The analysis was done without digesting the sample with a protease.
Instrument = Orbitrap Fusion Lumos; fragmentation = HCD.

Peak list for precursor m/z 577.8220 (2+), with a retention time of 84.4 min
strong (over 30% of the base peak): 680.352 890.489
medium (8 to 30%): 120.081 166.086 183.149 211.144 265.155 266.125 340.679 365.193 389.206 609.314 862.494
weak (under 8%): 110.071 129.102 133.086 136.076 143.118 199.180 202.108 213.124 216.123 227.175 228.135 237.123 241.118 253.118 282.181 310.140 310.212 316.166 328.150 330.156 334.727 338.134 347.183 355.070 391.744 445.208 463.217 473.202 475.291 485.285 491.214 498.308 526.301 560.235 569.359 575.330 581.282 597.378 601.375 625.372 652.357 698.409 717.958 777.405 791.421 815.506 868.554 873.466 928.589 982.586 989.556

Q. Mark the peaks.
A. H immonium 110.071; F immonium 120.081; y1 166.086; internal PI-CO 183.149; internal PI 211.144; internal QV 228.135; y2 265.155; b2 266.125; internal API 282.181; internal PIV 310.212; internal PFA 316.166; b6^2 340.679; b3-H2O 347.183; b3 365.193; b7^2 389.206; y4 475.291; internal PFAPI 526.301; b5 609.314; internal PFAPIV 625.372; a6 652.357; b6 680.352; b7 777.405; a8 862.494; b8-NH3 873.466; b8 890.489; b9 989.556

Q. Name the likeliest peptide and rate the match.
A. HQVPFAPIVF
How sure: secure, 99%

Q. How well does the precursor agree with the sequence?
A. Using the theoretical m/z of 577.8215, one obtains an error of +0.9 ppm.